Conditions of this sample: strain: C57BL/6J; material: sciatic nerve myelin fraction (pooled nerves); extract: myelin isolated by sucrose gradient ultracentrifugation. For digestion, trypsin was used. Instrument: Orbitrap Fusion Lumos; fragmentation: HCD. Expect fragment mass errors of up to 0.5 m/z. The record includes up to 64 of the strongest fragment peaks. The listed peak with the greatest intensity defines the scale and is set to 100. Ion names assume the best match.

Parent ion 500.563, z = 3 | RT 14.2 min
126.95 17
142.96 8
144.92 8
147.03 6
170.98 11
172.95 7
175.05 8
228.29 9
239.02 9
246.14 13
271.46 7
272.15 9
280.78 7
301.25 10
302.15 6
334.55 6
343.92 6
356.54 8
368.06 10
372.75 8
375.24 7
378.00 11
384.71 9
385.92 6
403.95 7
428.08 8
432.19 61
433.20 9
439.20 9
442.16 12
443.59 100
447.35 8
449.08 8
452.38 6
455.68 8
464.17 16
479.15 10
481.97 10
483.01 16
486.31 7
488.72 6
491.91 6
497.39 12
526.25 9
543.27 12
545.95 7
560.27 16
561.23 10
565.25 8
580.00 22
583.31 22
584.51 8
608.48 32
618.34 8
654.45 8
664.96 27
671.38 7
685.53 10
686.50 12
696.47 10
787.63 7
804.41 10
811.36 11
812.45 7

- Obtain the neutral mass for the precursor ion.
  1498.667 Da, found by subtracting 1.00728 from the m/z and multiplying the difference by 3.

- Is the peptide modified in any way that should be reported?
  No, nothing to report.

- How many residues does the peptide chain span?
  14 residues long.

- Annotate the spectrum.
  175.05 y1, 239.02 b2, 246.14 y2, 280.78 y5(2+), 368.06 b3, 375.24 y3, 432.19 y4, 433.20 y4 13C, 439.20 b4, 526.25 b5, 543.27 y5-17, 560.27 y5, 565.25 b6-18, 583.31 b6, 671.38 y6-18, 696.47 b7, 804.41 y7, 811.36 b8, 812.45 b8 13C

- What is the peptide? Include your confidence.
  1. THEASGLDEQGEAR [0.99]

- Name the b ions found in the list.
  b2, b3, b4, b5, b6, b7 and b8.